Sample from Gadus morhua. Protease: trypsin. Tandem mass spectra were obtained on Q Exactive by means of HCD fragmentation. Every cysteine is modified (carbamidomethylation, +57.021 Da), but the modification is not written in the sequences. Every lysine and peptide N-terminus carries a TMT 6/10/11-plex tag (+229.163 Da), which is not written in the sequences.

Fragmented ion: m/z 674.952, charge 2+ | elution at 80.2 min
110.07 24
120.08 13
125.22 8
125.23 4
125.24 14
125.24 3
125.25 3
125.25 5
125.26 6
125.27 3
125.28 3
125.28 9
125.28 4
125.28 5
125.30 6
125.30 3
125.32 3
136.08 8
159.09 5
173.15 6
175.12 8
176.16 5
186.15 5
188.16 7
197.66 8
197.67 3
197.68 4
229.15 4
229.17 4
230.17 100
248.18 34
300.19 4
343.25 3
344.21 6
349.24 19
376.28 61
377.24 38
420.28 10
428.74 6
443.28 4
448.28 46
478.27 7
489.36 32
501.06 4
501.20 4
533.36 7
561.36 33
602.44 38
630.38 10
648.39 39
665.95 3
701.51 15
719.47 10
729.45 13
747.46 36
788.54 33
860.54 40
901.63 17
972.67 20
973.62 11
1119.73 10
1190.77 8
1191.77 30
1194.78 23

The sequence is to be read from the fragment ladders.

The 2+ precursor ion, m/z 674.952, has neutral mass 1347.889 Da.

y series, read from the C-terminus, starting from water plus a proton (19.018):
y1 376.28: +357.26 = K(+229.16)
y2 489.36: +113.08 = L/I
y3 602.44: +113.08 = L/I
y4 701.51: +99.07 = V
y5 788.54: +87.03 = S
y6 901.63: +113.09 = L/I
y7 972.67: +71.04 = A
Final y -> MH+: 376.23 = F with the terminal +229.16

b series read N-terminus first; origin at a proton (1.007):
b1 377.24: +376.23 = F with the terminal +229.16
b2 448.28: +71.04 = A
b3 561.36: +113.08 = L/I
b4 648.39: +87.03 = S
b5 747.46: +99.07 = V
b6 860.54: +113.08 = L/I
b7 973.62: +113.08 = L/I
The gap from the last b ion to the whole peptide (MH+, less water) is 357.27, which corresponds to K(+229.16)

The spectrum matches FALSVLIK, whose calculated mass is 1347.890 Da. The mass differences alone cannot distinguish L from I.

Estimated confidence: very high
Fragment matches:
  120.08 F immonium
  230.17 cleaved tag
  300.19 int. LSV
  349.24 a1
  376.28 y1
  377.24 b1
  420.28 a2
  448.28 b2
  489.36 y2
  533.36 a3
  561.36 b3
  602.44 y3
  630.38 b4-H2O
  648.39 b4
  665.95 precursor-H2O++
  701.51 y4
  719.47 a5
  729.45 b5-H2O
  747.46 b5
  788.54 y5
  860.54 b6
  901.63 y6
  972.67 y7
  973.62 b7